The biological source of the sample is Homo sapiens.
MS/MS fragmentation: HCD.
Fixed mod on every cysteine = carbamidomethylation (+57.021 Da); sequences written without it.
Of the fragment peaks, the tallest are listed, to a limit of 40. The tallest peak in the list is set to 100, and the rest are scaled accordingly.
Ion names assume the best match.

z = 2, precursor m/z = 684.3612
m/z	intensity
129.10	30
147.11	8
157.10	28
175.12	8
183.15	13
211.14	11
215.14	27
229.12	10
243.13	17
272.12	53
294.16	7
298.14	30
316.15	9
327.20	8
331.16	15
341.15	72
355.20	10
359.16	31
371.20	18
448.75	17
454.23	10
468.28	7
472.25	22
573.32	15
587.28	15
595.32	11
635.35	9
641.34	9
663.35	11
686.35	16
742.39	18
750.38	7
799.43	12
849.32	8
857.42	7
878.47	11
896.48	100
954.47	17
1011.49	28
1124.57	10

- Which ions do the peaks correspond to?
  341.15  b3-H2O
272.12  b2
359.16  b3
298.14  internal DSL-H2O
129.10  a1
157.10  b1
472.25  y4
371.20  y3
448.75  y8^2
686.35  y6
331.16  a3
587.28  y5
183.15  internal LP-CO
799.43  y7
663.35  internal PLVDTH
211.14  internal LP
454.23  b4-H2O
316.15  internal DSL
147.11  y1

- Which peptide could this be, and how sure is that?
  1. [Carbamyl]-LDSLPLVDTHSK - 99%

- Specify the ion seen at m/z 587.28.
  m/z 587.28, ion y5, the last 5 residues (DTHSK), charge 1+.

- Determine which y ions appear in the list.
  y1, y3, y4, y5, y6, y7 and y8.